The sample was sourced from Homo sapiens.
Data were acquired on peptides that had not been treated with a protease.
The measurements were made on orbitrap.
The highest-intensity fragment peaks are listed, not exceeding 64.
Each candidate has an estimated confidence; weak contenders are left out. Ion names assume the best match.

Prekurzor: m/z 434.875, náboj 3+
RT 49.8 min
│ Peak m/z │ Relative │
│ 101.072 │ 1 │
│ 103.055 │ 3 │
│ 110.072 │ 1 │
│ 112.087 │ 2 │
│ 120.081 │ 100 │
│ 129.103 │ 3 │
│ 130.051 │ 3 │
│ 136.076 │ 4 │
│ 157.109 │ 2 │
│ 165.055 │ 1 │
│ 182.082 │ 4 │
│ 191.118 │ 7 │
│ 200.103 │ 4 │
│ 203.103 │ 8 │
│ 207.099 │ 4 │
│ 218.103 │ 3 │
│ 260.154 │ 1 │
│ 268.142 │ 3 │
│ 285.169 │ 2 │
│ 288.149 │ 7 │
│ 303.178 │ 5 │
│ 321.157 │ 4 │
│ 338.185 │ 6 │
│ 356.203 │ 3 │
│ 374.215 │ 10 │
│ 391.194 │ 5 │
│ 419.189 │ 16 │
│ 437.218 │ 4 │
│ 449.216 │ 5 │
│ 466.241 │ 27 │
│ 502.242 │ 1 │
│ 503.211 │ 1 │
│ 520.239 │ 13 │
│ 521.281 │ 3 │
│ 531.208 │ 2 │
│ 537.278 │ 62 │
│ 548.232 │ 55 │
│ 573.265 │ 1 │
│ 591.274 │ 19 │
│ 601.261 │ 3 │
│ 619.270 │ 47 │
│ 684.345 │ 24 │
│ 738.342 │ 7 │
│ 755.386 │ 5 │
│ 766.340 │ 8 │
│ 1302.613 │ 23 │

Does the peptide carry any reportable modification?
Modifications to report: none.

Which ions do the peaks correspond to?
101.072 imm. Q
112.087 imm. R-NH3
120.081 imm. F
136.076 imm. Y
182.082 y1
200.103 int. AQ
260.154 a2
285.169 int. QR
288.149 b2
321.157 y2-NH3
338.185 y2
356.203 int. AQR
391.194 a3
419.189 b3
449.216 y3-NH3
466.241 y3
520.239 a4
531.208 b4-NH3
537.278 y4
548.232 b4
591.274 a5
601.261 b5-H2O
619.270 b5
684.345 y5
738.342 a6
755.386 y6
766.340 b6
1302.613 parent

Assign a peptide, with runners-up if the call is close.
RMMEAFAQRY
Conf.: 99%

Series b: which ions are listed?
b2, b3, b4, b5 and b6.

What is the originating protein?
Cytohesin-1 (CYTH1, Q15438), residues 163 to 172 (shared; other genes: 1).

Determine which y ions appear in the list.
y1, y2, y3, y4, y5 and y6.